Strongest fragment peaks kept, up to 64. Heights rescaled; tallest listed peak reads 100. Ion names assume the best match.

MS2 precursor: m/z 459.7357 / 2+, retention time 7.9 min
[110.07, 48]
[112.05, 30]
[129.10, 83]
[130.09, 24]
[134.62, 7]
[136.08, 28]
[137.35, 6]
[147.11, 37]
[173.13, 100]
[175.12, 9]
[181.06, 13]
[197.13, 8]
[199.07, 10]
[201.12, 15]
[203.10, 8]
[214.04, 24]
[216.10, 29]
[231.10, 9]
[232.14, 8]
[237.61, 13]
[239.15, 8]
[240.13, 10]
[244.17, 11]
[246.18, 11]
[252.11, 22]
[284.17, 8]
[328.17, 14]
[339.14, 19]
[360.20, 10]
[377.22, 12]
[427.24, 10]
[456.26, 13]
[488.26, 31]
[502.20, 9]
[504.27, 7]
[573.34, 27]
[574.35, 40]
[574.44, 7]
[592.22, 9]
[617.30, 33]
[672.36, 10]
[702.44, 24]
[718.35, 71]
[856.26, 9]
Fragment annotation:
175.12: y1+ +R
232.14: y2+ +G
360.20: y3+ +Q
488.26: y4+ +Q
617.30: y5+ +E
718.35: y6+ +T
201.12: b2+ +SL
173.13: a2+
Candidates:
#1 SLTEQQGR (prob. 0.99)
Formula: C36H63N13O15; Precursor mass error: +0.2 ppm; Explained intensity: 30%; Bonds covered: 6 of 7; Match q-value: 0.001; Protein: Pericentrin (PCNT, O95613); Protein positions: 813-820; Measured neutral mass: 917.457 Da; Residues whose order the peaks leave open: S1-L2

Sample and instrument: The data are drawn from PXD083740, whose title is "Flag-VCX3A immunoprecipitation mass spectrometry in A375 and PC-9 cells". Organism of origin: Homo sapiens. Recorded for this sample: material: nuclear extract; genotype: doxycycline-inducible 3xFlag-VCX3A; extract: anti-Flag immunoprecipitate. Peptides were generated by digestion with trypsin. Note that the data were acquired on Q Exactive HF with HCD fragmentation.